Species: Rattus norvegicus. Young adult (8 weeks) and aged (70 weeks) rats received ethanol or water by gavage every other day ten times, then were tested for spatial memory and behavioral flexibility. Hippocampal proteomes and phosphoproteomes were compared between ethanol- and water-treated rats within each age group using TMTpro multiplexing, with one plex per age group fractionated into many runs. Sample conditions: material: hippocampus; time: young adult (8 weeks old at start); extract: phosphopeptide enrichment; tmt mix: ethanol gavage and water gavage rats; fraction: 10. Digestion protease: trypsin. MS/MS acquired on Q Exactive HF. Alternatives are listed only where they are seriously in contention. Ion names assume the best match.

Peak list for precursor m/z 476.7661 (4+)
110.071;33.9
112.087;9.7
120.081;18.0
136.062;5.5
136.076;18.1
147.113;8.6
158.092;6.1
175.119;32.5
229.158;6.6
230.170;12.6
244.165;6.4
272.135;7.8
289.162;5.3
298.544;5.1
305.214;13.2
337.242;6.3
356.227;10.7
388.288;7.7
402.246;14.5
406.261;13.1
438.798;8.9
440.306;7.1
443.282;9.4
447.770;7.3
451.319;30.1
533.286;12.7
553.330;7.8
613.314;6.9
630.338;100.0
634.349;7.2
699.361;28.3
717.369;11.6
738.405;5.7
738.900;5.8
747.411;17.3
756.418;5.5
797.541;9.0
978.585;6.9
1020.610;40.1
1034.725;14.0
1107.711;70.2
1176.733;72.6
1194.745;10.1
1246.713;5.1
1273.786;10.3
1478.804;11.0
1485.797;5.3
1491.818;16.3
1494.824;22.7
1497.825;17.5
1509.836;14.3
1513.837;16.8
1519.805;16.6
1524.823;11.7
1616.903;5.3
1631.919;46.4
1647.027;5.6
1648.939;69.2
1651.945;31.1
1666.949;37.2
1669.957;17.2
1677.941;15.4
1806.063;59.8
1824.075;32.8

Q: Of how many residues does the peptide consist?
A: Length: 10 residues.

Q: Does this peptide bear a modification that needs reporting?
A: Yes, the peptide is modified: a TMTpro tag on the N-terminus, a TMTpro tag on K1 and phosphorylation on S5.

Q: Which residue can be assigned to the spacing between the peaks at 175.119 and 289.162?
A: The gap amounts to 114.043; the matching residue is asparagine (N) at residue mass 114.043.

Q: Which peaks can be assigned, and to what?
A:
112.087	immonium R-NH3
158.092	y1-NH3
175.119	y1
272.135	y2-NH3
289.162	y2
298.544	b2^3+
305.214	intact tag
402.246	y3
438.798	b2-NH3^2+
533.286	y4
613.314	y5-NH3
630.338	y5
699.361	y6-H3PO4
1107.711	b4
1176.733	b5-H3PO4
1273.786	b6-H3PO4

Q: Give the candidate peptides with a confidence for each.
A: [+304.2071]-K[+304.2071]RVDS[+79.9663]PMLNR
Reliability: firm

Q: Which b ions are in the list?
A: b2 and b4.

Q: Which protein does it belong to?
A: Serine/threonine-protein kinase BRSK2 (Brsk2, D3ZML2), residues 364 to 373.